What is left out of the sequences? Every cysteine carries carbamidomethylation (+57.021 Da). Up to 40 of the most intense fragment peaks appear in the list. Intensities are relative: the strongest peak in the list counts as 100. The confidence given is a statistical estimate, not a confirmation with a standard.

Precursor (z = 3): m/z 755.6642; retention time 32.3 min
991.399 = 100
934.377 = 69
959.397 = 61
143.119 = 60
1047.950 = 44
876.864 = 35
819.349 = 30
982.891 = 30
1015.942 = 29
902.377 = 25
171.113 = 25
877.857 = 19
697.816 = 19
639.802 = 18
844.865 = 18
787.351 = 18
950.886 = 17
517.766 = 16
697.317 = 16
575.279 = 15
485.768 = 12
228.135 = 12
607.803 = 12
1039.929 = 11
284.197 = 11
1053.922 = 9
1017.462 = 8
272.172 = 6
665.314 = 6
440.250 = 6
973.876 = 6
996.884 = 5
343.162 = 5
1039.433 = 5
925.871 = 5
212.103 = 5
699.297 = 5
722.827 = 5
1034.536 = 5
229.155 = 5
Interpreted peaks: 272.172 [y2]; 517.766 [y9++]; 575.279 [y10++]; 639.802 [y11++]; 697.317 [y12++]; 819.349 [y14++]; 876.864 [y15++]; 934.377 [y16++]; 991.399 [y17++]; 1047.950 [y18++]; 171.113 [b2]; 284.197 [b3]; 485.768 [y9-CH4SO++]; 607.803 [y11-CH4SO++]; 665.314 [y12-CH4SO++]; 787.351 [y14-CH4SO++]; 844.865 [y15-CH4SO++]; 902.377 [y16-CH4SO++]; 925.871 [y16-NH3++]; 959.397 [y17-CH4SO++]; 982.891 [y17-NH3++]; 1015.942 [y18-CH4SO++]; 1039.433 [y18-NH3++]; 143.119 [a2]; 228.135 [internal IN]; 343.162 [internal IND]; 697.816 [y12++ M+1]; 1039.929 [y18-NH3++ M+1]
Candidates:
1) GIINDDEDDEDLMM(ox)ASGRPR (confidence 0.55)
2) GIINDDEDDEDLM(ox)MASGRPR (confidence 0.45)
The peaks do not settle the modification site.
Species: Homo sapiens

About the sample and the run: The sample derives from Homo sapiens. The protease here was trypsin. How were the ions fragmented? By HCD.